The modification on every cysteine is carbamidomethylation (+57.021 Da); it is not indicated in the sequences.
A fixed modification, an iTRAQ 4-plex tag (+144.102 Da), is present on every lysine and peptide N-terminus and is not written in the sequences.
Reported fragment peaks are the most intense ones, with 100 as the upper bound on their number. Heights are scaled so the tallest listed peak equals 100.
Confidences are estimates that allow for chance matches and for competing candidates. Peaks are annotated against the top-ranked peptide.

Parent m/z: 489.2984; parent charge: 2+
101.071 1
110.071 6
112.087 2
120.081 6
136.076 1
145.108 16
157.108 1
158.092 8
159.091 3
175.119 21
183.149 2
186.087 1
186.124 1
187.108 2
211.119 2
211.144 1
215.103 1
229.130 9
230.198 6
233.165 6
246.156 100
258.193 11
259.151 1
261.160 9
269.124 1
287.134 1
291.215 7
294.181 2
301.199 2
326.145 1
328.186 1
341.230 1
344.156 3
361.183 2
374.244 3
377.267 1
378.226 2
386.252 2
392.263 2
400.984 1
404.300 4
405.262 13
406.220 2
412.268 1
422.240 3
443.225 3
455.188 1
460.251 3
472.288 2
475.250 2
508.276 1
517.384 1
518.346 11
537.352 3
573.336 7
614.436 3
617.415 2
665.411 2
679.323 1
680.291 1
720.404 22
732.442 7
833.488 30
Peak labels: y(1) +R at 175.119, y(2) +A at 246.156, y(3) +D at 361.183, y(4) +V at 460.251, y(5) +I at 573.336, y(6) +F at 720.404, b(1) +L at 258.193, b(2) +F at 405.262, b(3) +I at 518.346, b(4) +V at 617.415, b(5) +D at 732.442, y(1)-H2O at 157.108, y(1)-NH3 at 158.092, y(2)-NH3 at 229.130, y(3)-NH3 at 344.156, y(4)-NH3 at 443.225, a(1) at 230.198, a(2) at 377.267, internal VD-CO at 187.108, internal VD at 215.103, internal FI-CO at 233.165, internal FI at 261.160, internal IVD at 328.186, imm. R-NH3 at 112.087, imm. F at 120.081, whole tag at 145.108
Proposed peptide: LFIVDAR - 99%
PTMs: only the fixed ones
Molecular formula: C43[13C]3H76N11[15N]O11
Precursor mass error: -0.5 ppm
Cleavages seen: 6 of 6
Taxon: Mus musculus
Observed mass: 976.582 Da
Order not fixed by the main ion series: none

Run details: Taxon: Mus musculus. Protease used: trypsin. The data come from Q Exactive.